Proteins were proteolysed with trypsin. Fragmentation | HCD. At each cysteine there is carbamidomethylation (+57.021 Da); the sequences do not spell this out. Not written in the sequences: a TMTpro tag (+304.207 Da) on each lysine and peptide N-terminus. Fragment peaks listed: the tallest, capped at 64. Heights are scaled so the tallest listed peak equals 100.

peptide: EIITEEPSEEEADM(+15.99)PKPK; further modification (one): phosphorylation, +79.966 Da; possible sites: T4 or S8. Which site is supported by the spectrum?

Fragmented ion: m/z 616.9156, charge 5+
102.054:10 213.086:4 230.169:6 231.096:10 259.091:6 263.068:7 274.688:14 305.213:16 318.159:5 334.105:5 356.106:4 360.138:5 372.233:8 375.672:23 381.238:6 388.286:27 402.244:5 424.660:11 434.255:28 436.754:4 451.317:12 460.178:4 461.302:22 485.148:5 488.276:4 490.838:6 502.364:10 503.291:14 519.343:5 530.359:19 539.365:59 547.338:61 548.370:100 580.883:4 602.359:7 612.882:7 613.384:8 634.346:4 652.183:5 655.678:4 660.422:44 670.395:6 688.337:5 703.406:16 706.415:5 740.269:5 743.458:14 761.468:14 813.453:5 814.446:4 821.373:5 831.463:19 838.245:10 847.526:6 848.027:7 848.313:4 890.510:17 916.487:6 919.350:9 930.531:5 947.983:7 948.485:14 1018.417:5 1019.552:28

ion(s): b4 at 761.468, b5 at 890.510 and b6 at 1019.552 | fits: S8 | does not fit: T4. Position of the modification: S8. Written out: EIITEEPS(+79.97)EEEADM(+15.99)PKPK.

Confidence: 0.99
Peak assignments: immonium E (102.054), internal-TE-H2O (213.086), internal-TE (231.096), internal-EE (259.091), internal-DM(+15.99) (263.068), y2++ (274.688), cleaved tag (305.213), internal-ADM(+15.99) (334.105), internal-TEE (360.138), b1 (434.255), y1 (451.317), y3++ (490.838), a2 (519.343), y2-H2O (530.359), y4++ (539.365), b2 (547.338), y2 (548.370), y5-CH4SO++ (580.883), y5++ (612.882), y5++ isotope (613.384), internal-PS(+79.97)EEE (652.183), b3 (660.422), y6++ (670.395), b4-H2O (743.458), b4 (761.468), b5 (890.510), b6 (1019.552)